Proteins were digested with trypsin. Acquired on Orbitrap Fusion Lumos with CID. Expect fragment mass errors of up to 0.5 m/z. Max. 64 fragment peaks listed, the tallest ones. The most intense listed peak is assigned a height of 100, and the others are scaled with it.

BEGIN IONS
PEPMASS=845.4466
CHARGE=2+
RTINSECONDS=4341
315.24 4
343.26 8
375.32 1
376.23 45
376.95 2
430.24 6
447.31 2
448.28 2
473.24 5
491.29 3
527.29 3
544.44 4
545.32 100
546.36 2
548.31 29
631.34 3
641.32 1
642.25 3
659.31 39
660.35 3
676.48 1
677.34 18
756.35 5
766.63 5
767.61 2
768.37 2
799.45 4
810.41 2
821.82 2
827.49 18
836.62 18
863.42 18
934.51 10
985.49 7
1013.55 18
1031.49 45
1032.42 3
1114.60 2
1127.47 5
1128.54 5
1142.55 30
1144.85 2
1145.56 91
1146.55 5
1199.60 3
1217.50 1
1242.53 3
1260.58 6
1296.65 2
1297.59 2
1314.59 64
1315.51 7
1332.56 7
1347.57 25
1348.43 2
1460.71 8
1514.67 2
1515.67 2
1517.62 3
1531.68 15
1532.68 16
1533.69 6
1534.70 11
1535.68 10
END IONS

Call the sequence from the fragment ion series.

The precursor has m/z 845.4466 and charge 2+, which gives a neutral mass of 1688.879 Da.

y ions, from the C-terminus, starting at water plus a proton (19.018):
y1 376.23: +357.21 = K(+229.16)
y2 491.29: +115.06 = D
y3 548.31: +57.02 = G
y4 677.34: +129.03 = E
y5 863.42: +186.08 = W
y6 934.51: +71.09 = A
y7 1031.49: +96.98 = P
y8 1145.56: +114.07 = N
y9 1260.58: +115.02 = D
y10 1347.57: +86.99 = S
From the last y ion to the whole peptide (MH+): 342.32 = L/I with the terminal +229.16

b series, N-terminal residue first, counted from a proton (1.007):
b1 343.26: +342.25 = L/I with the terminal +229.16
b2 430.24: +86.98 = S
b3 545.32: +115.08 = D
b4 659.31: +113.99 = N
b5 756.35: +97.04 = P
b6 827.49: +71.14 = A
b7 1013.55: +186.06 = W
b8 1142.55: +129.00 = E
b9 1199.60: +57.05 = G
b10 1314.59: +114.99 = D
Final b -> MH+ less water: 357.29 = K(+229.16)

Result: [+229.1629]-LSDNPAWEGDK[+229.1629], 1688.878 Da (calculated). Telling L from I takes more than these masses.

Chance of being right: 99%
Ion assignments:
* 545.32 = b3
* 1145.56 = y8
* 1314.59 = b10
* 1031.49 = y7
* 376.23 = y1
* 659.31 = b4
* 1142.55 = b8
* 548.31 = y3
* 1347.57 = y10
* 836.62 = parent-H2O^2
* 863.42 = y5
* 677.34 = y4
* 827.49 = b6
* 1013.55 = b7
* 934.51 = y6
* 343.26 = b1
* 1315.51 = b10 M+1
* 985.49 = a7
* 430.24 = b2
* 1260.58 = y9
* 1128.54 = y8-NH3
* 1146.55 = y8 M+1
* 1127.47 = y8-H2O
* 473.24 = y2-H2O
* 756.35 = b5
* 799.45 = a6
* 315.24 = a1
* 1032.42 = y7 M+1
* 642.25 = b4-NH3
* 1242.53 = y9-H2O
* 527.29 = b3-H2O
* 631.34 = a4
* 1199.60 = b9
* 491.29 = y2
* 1296.65 = b10-H2O
* 810.41 = b6-NH3
* 1114.60 = a8
* 1348.43 = y10 M+1
* 546.36 = b3 M+1
* 641.32 = b4-H2O